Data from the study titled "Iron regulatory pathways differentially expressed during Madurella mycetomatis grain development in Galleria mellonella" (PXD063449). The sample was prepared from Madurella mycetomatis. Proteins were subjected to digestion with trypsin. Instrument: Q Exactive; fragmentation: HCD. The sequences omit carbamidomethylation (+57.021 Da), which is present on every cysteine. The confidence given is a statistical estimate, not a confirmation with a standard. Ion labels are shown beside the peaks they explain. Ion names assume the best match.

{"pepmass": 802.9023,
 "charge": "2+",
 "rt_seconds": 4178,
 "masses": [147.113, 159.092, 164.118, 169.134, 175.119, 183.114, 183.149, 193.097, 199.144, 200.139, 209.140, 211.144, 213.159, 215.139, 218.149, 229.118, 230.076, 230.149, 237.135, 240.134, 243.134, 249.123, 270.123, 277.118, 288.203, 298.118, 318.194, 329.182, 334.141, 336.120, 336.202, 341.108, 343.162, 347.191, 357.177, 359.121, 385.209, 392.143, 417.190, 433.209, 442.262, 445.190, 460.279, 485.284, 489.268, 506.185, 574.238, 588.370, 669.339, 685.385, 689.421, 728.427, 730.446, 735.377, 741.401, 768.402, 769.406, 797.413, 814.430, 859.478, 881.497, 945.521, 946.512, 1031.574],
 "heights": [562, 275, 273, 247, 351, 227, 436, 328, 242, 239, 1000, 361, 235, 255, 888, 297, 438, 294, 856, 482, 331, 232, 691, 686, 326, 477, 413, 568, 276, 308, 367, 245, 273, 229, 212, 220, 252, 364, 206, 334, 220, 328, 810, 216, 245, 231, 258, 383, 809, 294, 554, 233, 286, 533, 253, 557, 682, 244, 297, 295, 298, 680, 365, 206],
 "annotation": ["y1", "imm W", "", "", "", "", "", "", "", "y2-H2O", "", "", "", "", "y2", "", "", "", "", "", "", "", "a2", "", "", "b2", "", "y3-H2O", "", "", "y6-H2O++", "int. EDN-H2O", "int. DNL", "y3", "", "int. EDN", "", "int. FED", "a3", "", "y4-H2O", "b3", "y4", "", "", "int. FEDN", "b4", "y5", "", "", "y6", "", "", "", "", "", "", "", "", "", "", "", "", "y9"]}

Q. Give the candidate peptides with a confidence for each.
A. (pyro)-QWFEDNLTKLEAK
Certainty: 0.99
Another precursor seems to contribute: HVVFGEVLEGYDVVEKIENVK (3+, m/z 801.43): b2 237.135, y4 489.268, b6 669.339, y6 730.446, b7 768.402